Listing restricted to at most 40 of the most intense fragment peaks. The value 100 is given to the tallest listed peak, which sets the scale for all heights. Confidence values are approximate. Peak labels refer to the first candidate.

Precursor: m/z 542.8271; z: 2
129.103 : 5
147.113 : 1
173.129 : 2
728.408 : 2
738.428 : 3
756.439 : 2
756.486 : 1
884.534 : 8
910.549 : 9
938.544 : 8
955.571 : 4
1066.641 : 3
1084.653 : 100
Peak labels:
129.103: y1-H2O
147.113: y1
173.129: a2
728.408: b6
738.428: y6-H2O
756.439: y6
884.534: y7
910.549: a8
938.544: b8
1084.653: p
Possible identities: {"SLKERNPLK": "99%"}
Matched intensity: 94%; Cleavages seen: 4 of 8; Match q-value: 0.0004; Source protein: Cadherin-3 (CDH3, P22223); Organism: Homo sapiens

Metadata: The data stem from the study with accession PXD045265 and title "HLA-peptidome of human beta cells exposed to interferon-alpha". In terms of species, the sample is from Homo sapiens. Recorded for this sample: strain: ECN90 beta-cell line; material: pancreatic beta cells; treatment: interferon-alpha; fraction: even HPLC fractions pool. Protease: none. Instrument used: Q Exactive HF.